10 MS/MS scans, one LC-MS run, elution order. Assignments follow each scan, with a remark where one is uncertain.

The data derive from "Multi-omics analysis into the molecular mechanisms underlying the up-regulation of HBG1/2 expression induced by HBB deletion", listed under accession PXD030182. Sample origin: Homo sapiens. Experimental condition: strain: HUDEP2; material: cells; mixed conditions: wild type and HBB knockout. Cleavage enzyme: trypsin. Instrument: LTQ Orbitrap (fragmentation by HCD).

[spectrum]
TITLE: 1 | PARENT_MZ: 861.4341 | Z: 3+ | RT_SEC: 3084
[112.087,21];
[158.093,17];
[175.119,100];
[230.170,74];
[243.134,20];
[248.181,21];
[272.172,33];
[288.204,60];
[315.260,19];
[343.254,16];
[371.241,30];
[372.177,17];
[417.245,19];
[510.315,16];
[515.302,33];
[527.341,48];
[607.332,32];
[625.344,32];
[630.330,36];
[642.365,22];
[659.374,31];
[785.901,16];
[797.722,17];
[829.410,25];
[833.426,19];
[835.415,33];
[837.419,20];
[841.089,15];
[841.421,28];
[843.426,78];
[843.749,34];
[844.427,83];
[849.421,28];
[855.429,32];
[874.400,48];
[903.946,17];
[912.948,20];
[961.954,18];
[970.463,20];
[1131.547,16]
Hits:
1. (+229.16)-LGDDEDREPSLRPDDDRVPR isolated at M+1: 0.99
Calculated monoisotopic mass: 2580.2731 Da | Backbone bonds with an ion: 11 of 19 | Protein: Eukaryotic translation initiation factor 3 subunit A (EIF3A, Q14152) | Observed mass: 2581.280 Da (M+1 peak) | Residues the ladder does not order: G2-D3, E5-D6, R7-P13
Peak assignments: 175.119: y1, 230.170: cleaved tag, 874.400: b6, 527.341: y4, 630.330: b4, 272.172: y2, 515.302: b3, 625.344: y5-NH3, 855.429: b13++, 371.241: y3, 642.365: y5, 112.087: immonium R-NH3, 912.948: b14++, 970.463: b15++, 315.260: a1, 961.954: b15-NH3++, 903.946: b14-H2O++, 158.093: y1-NH3, 343.254: b1, 510.315: y4-NH3

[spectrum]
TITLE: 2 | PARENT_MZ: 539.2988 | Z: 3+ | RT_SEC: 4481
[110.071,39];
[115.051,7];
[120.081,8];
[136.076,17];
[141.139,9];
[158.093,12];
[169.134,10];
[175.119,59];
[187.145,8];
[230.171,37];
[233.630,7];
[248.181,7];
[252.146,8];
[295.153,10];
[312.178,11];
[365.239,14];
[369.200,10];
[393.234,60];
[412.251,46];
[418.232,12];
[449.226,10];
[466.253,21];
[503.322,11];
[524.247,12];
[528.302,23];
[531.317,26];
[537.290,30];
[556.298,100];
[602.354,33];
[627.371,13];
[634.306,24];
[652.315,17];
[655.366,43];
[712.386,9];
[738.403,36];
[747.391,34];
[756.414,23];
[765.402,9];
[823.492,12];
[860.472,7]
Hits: none found
Observed mass: 1614.875 Da

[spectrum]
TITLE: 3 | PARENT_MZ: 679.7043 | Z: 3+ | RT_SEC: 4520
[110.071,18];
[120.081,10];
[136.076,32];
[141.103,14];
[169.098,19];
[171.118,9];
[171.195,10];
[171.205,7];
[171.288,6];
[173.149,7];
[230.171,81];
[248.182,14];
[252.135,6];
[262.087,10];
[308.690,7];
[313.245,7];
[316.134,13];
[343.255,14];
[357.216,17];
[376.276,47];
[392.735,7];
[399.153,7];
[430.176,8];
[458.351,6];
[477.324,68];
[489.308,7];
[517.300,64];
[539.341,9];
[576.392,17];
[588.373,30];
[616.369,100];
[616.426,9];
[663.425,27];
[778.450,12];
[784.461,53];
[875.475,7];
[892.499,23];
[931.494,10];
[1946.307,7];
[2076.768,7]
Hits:
1. [+229.1629]-LC[+71.0371]VPAM[+15.9949]NVNDSVTK[+229.1629] isolated at M+1: 0.90
Observed mass: 2036.091 Da (M+1 peak)
Peak assignments: 616.369: b3, 230.171: cleaved tag, 477.324: y2, 517.300: b2, 784.461: b5, 376.276: y1, 588.373: a3, 663.425: y4, 892.499: y6, 169.098: internal PA, 576.392: y3, 141.103: internal PA-CO, 343.255: b1, 316.134: internal PAM[+15.9949], 778.450: y5, 931.494: b6, 262.087: internal M[+15.9949]N, 430.176: internal PAM[+15.9949]N, 489.308: a2, 875.475: y6-NH3

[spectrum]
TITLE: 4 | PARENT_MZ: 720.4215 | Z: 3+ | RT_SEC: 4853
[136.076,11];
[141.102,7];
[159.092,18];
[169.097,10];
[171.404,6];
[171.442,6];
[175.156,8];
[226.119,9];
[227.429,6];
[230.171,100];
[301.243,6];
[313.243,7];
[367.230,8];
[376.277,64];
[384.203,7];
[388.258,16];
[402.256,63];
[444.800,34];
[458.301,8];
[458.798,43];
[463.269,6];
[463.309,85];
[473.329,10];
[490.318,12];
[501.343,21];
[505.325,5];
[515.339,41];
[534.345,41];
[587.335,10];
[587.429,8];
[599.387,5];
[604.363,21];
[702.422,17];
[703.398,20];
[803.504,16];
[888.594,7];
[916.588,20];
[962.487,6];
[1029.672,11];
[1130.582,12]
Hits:
1. (+229.16)-K(+229.16)SELLPAGWN(+0.98)NNK(+229.16): 0.95
Calculated monoisotopic mass: 2158.2355 Da | Backbone bonds with an ion: 8 of 12 | Protein: Proteasome inhibitor PI31 subunit (PSMF1, Q92530) | Observed mass: 2158.243 Da | Residues the ladder does not order: S2-E3, P6-A7, G8-N10
Peak assignments: 230.171: cleaved tag, 376.277: y1, 402.256: b3++, 458.798: b4++, 515.339: b5++, 604.363: y3, 916.588: b4, 159.092: immonium W, 803.504: b3, 490.318: y2, 1130.582: y8, 1029.672: b5, 587.335: y3-NH3, 169.097: internal PA, 226.119: internal PAG, 587.429: b1, 888.594: a4, 141.102: internal PA-CO, 962.487: y6, 599.387: b7++

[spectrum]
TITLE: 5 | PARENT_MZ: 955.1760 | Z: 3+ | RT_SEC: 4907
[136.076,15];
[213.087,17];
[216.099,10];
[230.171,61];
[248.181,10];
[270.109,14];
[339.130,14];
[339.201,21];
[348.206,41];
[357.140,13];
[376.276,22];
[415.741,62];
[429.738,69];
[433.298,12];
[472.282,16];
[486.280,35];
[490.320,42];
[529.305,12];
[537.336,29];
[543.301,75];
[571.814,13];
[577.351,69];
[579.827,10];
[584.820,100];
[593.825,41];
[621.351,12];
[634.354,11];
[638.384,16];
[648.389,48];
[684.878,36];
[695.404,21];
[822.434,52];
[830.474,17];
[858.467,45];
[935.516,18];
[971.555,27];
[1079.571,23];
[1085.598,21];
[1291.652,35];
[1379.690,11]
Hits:
1. [+229.1629]-IGHTGYLNTVTVSPDGSLC[+71.0371]ASGGK[+229.1629]: 0.90
Protein: Small ribosomal subunit protein RACK1 (RACK1, P63244) | Observed mass: 2862.506 Da
Peak assignments: 584.820: b9-H2O++, 543.301: b8++, 429.738: b6++, 577.351: y4, 230.171: cleaved tag, 822.434: y6, 648.389: y5, 858.467: b6, 490.320: y3, 593.825: b9++, 348.206: b5++, 684.878: b11-H2O++, 486.280: b7++, 1291.652: y11, 537.336: b3, 971.555: b7, 1079.571: y9, 376.276: y1, 1085.598: b8, 339.201: b5-H2O++, 695.404: b5, 935.516: y7, 830.474: a6, 213.087: internal PD, 638.384: b4, 136.076: immonium Y, 270.109: internal PDG, 357.140: internal SPDG, 433.298: y2, 634.354: b10-H2O++, 216.099: internal NT

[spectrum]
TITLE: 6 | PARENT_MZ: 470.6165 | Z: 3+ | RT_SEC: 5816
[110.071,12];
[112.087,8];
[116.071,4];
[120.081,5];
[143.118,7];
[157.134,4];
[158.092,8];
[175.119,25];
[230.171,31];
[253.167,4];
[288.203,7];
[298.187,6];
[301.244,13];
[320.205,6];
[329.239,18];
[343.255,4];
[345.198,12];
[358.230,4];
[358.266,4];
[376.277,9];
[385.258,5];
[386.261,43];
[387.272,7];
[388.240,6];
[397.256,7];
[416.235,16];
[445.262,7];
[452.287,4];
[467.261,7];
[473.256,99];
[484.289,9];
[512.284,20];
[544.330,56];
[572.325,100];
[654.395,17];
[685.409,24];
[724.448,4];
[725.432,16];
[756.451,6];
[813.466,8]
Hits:
1. (+229.16)-DAGVIAGLN(-17.03)VLR: 0.75
2. something else: 0.25
Observed mass: 1408.828 Da
Peak assignments: 572.325: b4, 473.256: b3, 544.330: a4, 230.171: cleaved tag, 175.119: y1, 685.409: b5, 654.395: y6, 725.432: y7, 416.235: b2, 345.198: b1, 484.289: y4, 112.087: immonium R-NH3, 813.466: b7, 158.092: y1-NH3, 445.262: a3, 387.272: y3, 467.261: y4-NH3, 288.203: y2, 388.240: a2, 756.451: b6

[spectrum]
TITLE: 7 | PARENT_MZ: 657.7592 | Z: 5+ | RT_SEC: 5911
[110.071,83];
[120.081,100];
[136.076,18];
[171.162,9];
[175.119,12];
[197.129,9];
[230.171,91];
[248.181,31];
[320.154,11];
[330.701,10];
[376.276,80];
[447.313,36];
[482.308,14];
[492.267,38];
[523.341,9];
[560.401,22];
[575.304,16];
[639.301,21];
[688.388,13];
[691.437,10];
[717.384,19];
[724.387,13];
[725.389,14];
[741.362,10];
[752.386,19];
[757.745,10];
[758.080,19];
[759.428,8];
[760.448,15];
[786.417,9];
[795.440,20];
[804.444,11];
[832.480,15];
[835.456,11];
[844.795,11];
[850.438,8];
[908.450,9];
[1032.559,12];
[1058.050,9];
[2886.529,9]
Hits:
1. (+229.16)-FDM(+15.99)IFIVK(+229.16)DEHNEERDVMLAK(+229.16) isolated at M+2: 0.99
Calculated monoisotopic mass: 3281.7397 Da | Backbone bonds with an ion: 11 of 20 | Protein: DNA replication licensing factor MCM5 (MCM5, P33992) | Observed mass: 3283.760 Da (M+2 peak) | Residues the ladder does not order: F1-D2, V7-D9, E10-H11, N12-V17
Peak assignments: 120.081: immonium F, 230.171: cleaved tag, 110.071: immonium H, 376.276: y1, 492.267: b2, 447.313: y2, 560.401: y3, 639.301: b3, 795.440: y16+++, 758.080: y15+++ isotope, 752.386: b4, 717.384: y10++, 575.304: b3-CH4SO, 725.389: a4 isotope, 724.387: a4, 688.388: b4-CH4SO, 835.456: b5-CH4SO, 757.745: y15+++, 691.437: y4, 908.450: b18+++, 850.438: y12++

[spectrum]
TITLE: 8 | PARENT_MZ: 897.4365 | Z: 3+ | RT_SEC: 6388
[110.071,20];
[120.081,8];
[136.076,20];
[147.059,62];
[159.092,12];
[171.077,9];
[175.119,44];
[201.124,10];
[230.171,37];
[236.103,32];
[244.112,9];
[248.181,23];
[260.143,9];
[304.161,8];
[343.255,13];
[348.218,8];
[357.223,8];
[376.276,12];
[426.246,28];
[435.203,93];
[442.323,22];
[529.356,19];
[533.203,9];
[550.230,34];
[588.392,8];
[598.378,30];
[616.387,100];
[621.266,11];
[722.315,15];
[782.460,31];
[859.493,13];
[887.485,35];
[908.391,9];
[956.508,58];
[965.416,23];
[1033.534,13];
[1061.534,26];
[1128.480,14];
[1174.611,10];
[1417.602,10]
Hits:
1. [+229.1629]-LVSSPC[+71.0371]C[+71.0371]IVTSTYGWTAN[+0.9840]MER: 0.90
Protein: Heat shock protein HSP 90-beta (HSP90AB1, P08238) | Observed mass: 2689.288 Da
Peak assignments: 616.387: b4, 435.203: y3, 175.119: y1, 230.171: cleaved tag, 887.485: b6, 550.230: y4, 598.378: b4-H2O, 1061.534: b7, 965.416: y8, 442.323: b2, 136.076: immonium Y, 529.356: b3, 722.315: y6, 1128.480: y9, 343.255: b1, 859.493: a6, 1033.534: a7, 159.092: immonium W, 621.266: y5, 1417.602: y12, 1174.611: b8, 201.124: internal VT, 908.391: y7, 533.203: y4-NH3, 588.392: a4, 304.161: y2

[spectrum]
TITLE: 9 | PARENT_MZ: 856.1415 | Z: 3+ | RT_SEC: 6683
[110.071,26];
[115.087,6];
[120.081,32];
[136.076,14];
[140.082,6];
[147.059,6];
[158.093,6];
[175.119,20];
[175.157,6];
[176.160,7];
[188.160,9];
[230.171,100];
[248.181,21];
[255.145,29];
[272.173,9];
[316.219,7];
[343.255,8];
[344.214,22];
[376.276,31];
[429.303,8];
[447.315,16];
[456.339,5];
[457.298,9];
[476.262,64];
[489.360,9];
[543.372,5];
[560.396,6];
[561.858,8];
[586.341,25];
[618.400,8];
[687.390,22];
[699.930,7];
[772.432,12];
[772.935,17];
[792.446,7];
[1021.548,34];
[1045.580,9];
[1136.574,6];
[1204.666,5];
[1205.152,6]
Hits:
1. [+229.1629]-NLETPLC[+71.0371]K[+229.1629]N[+0.9840]GFLLDGFPR isolated at M+2: 0.90
Protein: Adenylate kinase 2, mitochondrial (AK2, P54819) | Observed mass: 2565.403 Da (M+2 peak)
Peak assignments: 230.171: cleaved tag, 476.262: y4, 1021.548: y9, 120.081: immonium F, 255.145: y2-NH3, 586.341: b3, 344.214: b1, 687.390: b4, 175.119: y1, 772.935: b9++ isotope, 772.432: b9++, 272.173: y2, 457.298: b2, 429.303: a2, 316.219: a1, 1136.574: y10, 158.093: y1-NH3

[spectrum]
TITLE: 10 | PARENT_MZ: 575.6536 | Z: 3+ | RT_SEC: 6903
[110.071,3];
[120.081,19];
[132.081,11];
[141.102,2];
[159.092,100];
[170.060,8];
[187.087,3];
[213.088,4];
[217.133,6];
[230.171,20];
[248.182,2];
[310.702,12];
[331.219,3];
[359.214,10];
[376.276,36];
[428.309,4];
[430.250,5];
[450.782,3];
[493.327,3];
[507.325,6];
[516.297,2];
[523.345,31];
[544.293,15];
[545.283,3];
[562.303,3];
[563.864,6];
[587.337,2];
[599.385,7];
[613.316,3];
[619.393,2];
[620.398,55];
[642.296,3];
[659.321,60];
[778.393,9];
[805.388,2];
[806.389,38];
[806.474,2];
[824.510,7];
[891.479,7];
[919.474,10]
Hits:
1. (+229.16)-EANN(+0.98)FLWPFK(+229.16): 0.95
Calculated monoisotopic mass: 1723.9339 Da | Backbone bonds with an ion: 9 of 9 | Protein: Large ribosomal subunit protein uL30 (RPL7, P18124) | Observed mass: 1723.939 Da | Residues the ladder does not order: none
Peak assignments: 159.092: immonium W, 659.321: b4, 620.398: y3, 806.389: b5, 376.276: y1, 523.345: y2, 230.171: cleaved tag, 120.081: immonium F, 544.293: b3, 310.702: y3++, 359.214: b1, 919.474: b6, 778.393: a5, 891.479: a6, 430.250: b2, 331.219: a1, 642.296: b4-NH3, 806.474: y4, 516.297: a3